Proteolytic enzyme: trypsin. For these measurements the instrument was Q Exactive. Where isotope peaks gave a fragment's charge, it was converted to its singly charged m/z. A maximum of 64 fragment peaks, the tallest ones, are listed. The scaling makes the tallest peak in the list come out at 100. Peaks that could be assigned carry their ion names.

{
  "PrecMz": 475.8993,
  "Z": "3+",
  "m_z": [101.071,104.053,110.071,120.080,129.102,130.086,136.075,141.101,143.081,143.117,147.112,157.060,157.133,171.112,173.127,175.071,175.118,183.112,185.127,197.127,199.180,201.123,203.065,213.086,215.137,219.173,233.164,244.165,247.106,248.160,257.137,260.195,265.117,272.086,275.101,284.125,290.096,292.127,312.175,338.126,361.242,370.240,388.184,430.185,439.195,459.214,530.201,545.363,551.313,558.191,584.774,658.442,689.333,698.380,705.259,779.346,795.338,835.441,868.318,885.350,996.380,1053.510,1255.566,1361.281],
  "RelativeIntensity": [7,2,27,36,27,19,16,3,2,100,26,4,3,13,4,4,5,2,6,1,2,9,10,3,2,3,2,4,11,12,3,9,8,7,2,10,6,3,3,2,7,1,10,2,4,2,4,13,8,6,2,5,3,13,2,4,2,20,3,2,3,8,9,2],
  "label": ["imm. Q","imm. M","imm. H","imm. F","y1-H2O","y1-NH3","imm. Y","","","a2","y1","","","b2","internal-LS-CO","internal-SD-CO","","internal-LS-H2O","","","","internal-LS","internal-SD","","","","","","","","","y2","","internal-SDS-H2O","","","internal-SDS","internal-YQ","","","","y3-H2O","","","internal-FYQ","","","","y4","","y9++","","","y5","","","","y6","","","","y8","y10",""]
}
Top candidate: GLSDSMHFYQLK
Certainty: high, 99%
Mods: none | Formula: C64H96N16O19S | Calculated monoisotopic mass: 1424.6758 Da | Matched intensity: 71% | Precursor neutral mass: 1424.676 Da